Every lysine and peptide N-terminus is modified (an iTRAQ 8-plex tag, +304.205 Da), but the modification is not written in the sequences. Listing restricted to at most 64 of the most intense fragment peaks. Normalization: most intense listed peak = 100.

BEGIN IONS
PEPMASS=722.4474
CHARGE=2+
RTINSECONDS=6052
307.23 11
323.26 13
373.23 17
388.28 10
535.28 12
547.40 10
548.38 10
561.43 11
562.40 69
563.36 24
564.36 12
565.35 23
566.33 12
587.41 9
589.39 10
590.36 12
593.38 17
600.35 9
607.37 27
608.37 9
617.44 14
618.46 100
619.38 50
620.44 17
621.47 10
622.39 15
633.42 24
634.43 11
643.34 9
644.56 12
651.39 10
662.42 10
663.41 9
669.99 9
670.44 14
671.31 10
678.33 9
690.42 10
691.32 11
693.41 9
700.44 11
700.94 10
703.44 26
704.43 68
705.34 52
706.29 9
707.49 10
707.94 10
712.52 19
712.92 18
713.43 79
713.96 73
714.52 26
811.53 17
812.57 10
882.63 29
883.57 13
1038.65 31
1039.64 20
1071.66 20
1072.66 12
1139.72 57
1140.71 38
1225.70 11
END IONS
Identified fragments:
mz,ion
373.23,y3 +VVR
714.52,y6 +IID
811.53,y7 +P
882.63,y8 +A
1038.65,y10 +GV
562.40,b3 +TGV
633.42,b4 +A
1071.66,b8
712.52,b5-H2O
713.43,precursor-H2O 2+
563.36,b3 isotope
634.43,b4 isotope
812.57,y7 isotope
883.57,y8 isotope
1039.64,y10 isotope
1072.66,b8 isotope
Best hit: TGVAPIIDVVR [95%]
Mods: only the fixed ones; Elemental formula: C58[13C]7H114N17[15N]O18; Precursor error: +2.7 ppm; Explained intensity: 31%; Backbone bonds with an ion: 5 of 10; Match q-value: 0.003; Protein: Large ribosomal subunit protein uL15 (Rpl27a, P14115); Residues: 95-105; Observed mass: 1442.880 Da; Order not shown by the fragments: G2-V3, I6-D8, V9-R11

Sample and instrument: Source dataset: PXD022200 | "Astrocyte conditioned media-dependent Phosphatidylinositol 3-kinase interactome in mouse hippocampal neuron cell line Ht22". The sample originates from Mus musculus. The sample: strain: Ht22; material: cells; extract: PI3K p85 immunoprecipitate; mixed channels: astrocyte conditioned media x3, cell-free media x3, blocking-peptide negative control. The digestion used trypsin. Instrument: Orbitrap Fusion; fragmentation: CID. Fragments were measured at unit resolution, so match them within 0.5 m/z.